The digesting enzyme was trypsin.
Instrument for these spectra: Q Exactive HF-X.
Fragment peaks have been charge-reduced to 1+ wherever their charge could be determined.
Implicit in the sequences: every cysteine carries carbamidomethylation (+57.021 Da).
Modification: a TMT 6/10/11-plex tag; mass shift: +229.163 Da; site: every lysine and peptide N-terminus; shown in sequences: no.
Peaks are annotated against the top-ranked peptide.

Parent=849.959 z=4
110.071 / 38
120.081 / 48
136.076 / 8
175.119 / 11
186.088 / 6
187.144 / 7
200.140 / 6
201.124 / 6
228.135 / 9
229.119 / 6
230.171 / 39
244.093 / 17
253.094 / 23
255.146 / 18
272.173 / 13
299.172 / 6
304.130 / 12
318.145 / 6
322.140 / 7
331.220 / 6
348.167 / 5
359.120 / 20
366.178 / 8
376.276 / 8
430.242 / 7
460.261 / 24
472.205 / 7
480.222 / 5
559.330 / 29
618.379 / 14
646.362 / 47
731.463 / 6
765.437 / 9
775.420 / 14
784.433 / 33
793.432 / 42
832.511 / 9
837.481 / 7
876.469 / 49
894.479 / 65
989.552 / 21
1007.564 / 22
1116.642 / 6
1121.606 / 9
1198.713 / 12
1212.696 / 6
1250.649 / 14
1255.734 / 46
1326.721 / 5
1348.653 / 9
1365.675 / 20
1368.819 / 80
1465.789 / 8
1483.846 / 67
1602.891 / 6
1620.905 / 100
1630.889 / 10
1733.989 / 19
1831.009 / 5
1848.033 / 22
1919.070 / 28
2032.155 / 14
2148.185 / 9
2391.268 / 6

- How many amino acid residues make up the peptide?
  Residues: 28.

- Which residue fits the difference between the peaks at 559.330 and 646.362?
  The spacing comes out at 87.032. That corresponds to serine (S), residue mass 87.032.

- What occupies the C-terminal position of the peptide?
  Arginine, i.e. R.

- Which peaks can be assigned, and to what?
  175.119 (y1 +R); 272.173 (y2 +P); 430.242 (y4 +SA); 784.433 (y8); 1198.713 (y10 +GK); 1255.734 (y11 +G); 1368.819 (y12 +I); 1483.846 (y13 +D); 1620.905 (y14 +H); 1733.989 (y15 +I); 1848.033 (y16 +N); 1919.070 (y17 +A); 2032.155 (y18 +L); 331.220 (b1 +T); 460.261 (b2 +E); 559.330 (b3 +V); 646.362 (b4 +S); 793.432 (b5 +F); 894.479 (b6 +T); 1007.564 (b7 +L); 1121.606 (b8 +N); 1250.649 (b9 +E); 1365.675 (b10 +D); 255.146 (y2-NH3); 1602.891 (y14-H2O); 1831.009 (y16-NH3); 775.420 (b5-H2O); 876.469 (b6-H2O); 989.552 (b7-H2O); 1348.653 (b10-NH3); 765.437 (a5); 186.088 (int AN); 200.140 (int LN-CO); 201.124 (int EV-CO); 228.135 (int LN); 229.119 (int EV); 244.093 (int NE); 253.094 (int HD); 299.172 (int LAN); 359.120 (int NED); 366.178 (int IHD); 472.205 (int LNED); 480.222 (int NIHD); 110.071 (imm. H); 120.081 (imm. F); 230.171 (cleaved tag)

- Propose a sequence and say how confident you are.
  TEVSFTLNEDLANIHDIGGKPASVSAPR
Posterior probability: 0.99
Runners-up: none

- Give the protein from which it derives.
  General transcription factor IIF subunit 2 (GTF2F2, P13984), residues 52 to 79.

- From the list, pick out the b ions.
  b1, b2, b3, b4, b5, b6, b7, b8, b9 and b10.

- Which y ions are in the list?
  y1, y2, y4, y8, y10, y11, y12, y13, y14, y15, y16, y17 and y18.

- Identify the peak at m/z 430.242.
  The signal at m/z 430.242 is annotated y4: the last 4 residues (SAPR), charge 1+.